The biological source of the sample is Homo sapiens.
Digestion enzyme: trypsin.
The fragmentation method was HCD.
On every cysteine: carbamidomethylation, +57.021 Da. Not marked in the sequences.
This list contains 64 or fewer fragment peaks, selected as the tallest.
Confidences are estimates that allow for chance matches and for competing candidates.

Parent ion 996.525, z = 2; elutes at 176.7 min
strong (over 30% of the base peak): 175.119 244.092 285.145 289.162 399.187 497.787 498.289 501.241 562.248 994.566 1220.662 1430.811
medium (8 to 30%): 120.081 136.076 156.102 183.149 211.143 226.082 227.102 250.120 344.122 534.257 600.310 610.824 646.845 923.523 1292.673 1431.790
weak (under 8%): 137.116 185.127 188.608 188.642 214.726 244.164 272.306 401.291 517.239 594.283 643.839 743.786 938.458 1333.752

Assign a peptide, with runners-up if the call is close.
- (+42.01)-LENYPIPEPGPNEVLLR 99%

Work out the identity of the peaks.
{"imm. Y": 136.076, "b1": 156.102, "y1": 175.119, "internal PI-CO": 183.149, "internal PI": 211.143, "internal EN-H2O": 226.082, "internal PE": 227.102, "internal EN": 244.092, "b2": 285.145, "b3": 399.187, "y3": 401.291, "y9²⁺": 497.787, "y9²⁺+i": 498.289, "a4": 534.257, "b4": 562.248, "y9": 994.566, "y11": 1220.662, "y12": 1333.752, "y13": 1430.811}

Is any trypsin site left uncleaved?
No missed cleavages.

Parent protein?
Sorbitol dehydrogenase (SORD, Q00796), residues 22 to 38.

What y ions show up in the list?
y1, y3, y9, y11, y12 and y13.

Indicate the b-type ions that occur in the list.
b1, b2, b3 and b4.